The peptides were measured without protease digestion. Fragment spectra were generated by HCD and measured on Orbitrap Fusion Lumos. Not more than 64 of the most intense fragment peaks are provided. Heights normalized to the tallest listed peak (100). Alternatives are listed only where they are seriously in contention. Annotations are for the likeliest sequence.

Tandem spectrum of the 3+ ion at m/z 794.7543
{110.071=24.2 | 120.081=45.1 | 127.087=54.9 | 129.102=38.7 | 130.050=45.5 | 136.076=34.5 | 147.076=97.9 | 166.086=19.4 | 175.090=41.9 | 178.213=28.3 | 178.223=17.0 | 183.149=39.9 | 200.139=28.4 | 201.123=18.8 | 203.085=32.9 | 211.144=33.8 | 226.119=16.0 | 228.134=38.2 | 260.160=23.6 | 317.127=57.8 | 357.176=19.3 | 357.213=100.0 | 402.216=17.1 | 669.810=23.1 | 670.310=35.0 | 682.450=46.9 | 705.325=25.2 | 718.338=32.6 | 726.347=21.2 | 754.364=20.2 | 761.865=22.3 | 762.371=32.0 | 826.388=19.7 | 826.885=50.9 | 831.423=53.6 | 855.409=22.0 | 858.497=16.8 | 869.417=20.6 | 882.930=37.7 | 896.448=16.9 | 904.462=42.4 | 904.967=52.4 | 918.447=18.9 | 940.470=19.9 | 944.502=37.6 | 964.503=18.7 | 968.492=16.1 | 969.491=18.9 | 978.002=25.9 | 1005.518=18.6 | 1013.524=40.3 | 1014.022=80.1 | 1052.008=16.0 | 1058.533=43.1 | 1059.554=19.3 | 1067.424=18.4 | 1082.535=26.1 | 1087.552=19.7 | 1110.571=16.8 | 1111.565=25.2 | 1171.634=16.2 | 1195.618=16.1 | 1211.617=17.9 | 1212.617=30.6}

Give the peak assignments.
147.076 is y1; 260.160 is y2; 357.213 is y3; 1110.571 is y10; 1211.617 is y11; 718.338 is b7; 831.423 is b8; 944.502 is b9; 1058.533 is b10; 1171.634 is b11; 904.462 is b17 2+; 978.002 is b18 2+; 1013.524 is b19 2+; 130.050 is y1-NH3; 969.491 is b18-NH3 2+; 110.071 is imm. H; 120.081 is imm. F; 904.967 is b17 2+ M+1; 1014.022 is b19 2+ M+1

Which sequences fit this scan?
KSSQSEALLNITNNGIHFAPLQ
Est. probability: 0.99

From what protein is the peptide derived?
Short/branched chain specific acyl-CoA dehydrogenase, mitochondrial (ACADSB, P45954), residues 34 to 55.